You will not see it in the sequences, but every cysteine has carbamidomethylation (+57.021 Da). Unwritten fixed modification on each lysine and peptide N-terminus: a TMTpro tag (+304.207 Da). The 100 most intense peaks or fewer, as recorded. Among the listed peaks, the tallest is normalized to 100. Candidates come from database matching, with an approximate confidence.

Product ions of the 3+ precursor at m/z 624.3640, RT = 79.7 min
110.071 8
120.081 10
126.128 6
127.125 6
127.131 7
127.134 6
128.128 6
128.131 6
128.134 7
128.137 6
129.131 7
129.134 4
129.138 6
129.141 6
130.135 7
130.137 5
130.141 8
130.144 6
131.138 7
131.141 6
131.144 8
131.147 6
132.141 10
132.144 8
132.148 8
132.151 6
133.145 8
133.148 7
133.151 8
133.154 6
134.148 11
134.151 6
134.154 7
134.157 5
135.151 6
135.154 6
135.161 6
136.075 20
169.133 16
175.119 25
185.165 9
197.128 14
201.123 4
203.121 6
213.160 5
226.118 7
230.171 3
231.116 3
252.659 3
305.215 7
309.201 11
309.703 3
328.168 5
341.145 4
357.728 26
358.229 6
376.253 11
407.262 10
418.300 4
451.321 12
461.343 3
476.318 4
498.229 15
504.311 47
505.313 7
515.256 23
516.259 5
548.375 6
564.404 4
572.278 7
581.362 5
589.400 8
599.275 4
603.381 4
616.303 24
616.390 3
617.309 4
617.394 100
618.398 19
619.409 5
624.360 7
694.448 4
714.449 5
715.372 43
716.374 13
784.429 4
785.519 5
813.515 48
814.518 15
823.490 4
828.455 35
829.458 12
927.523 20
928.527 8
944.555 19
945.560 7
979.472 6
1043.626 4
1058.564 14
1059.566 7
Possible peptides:
1. AQLPVMVIVTPQDR	99%
Molecular formula: C77[13C]7H144N20[15N]2O23S | Precursor error: +1.6 ppm | Bond coverage: 11 of 13 | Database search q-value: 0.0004 | Source protein: Nucleolar protein 6 (NOL6, Q9H6R4) | Organism: Homo sapiens | Order not shown by the fragments: P11-D13
Peak annotations:
  175.12 y1+
  515.26 y4+
  616.30 y5+
  715.37 y6+
  828.46 y7+
  927.52 y8+
  1058.56 y9+
  376.25 b1+
  504.31 b2+
  617.39 b3+
  714.45 b4+
  813.52 b5+
  944.56 b6+
  1043.63 b7+
  498.23 y4-NH3+
  599.28 y5-NH3+
  476.32 a2+
  589.40 a3+
  785.52 a5+
  624.36 prec+++
  169.13 int PV-CO
  185.17 int VI-CO
  197.13 int PV
  201.12 int VT
  203.12 int VM-CO
  213.16 int VI
  226.12 int PQ
  231.12 int VM
  328.17 int PVM
  341.15 int PQD
  305.22 tag ion
  126.13 tag reporter
  127.13 tag reporter
  127.13 tag reporter
  127.13 tag reporter
  128.13 tag reporter
  128.13 tag reporter
  128.13 tag reporter
  128.14 tag reporter
  129.13 tag reporter
  129.13 tag reporter
  129.14 tag reporter
  129.14 tag reporter
  130.14 tag reporter
  130.14 tag reporter
  130.14 tag reporter
  130.14 tag reporter
  131.14 tag reporter
  131.14 tag reporter
  131.14 tag reporter
  131.15 tag reporter
  132.14 tag reporter
  132.14 tag reporter
  132.15 tag reporter
  132.15 tag reporter
  133.15 tag reporter
  133.15 tag reporter
  133.15 tag reporter
  133.15 tag reporter
  134.15 tag reporter
  134.15 tag reporter
  134.15 tag reporter
  134.16 tag reporter
  135.15 tag reporter
  135.15 tag reporter
  135.16 tag reporter
  505.31 b2+ M+1
  516.26 y4+ M+1
  617.31 y5+ M+1
  618.40 b3+ M+1
  716.37 y6+ M+1
  814.52 b5+ M+1
  829.46 y7+ M+1
  928.53 y8+ M+1
  945.56 b6+ M+1
  1059.57 y9+ M+1

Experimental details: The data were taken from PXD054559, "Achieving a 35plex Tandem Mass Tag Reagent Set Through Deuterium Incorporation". organism=Homo sapiens. Experimental condition: material: cells. Proteins were cut into peptides with trypsin. Fragmentation was carried out by HCD.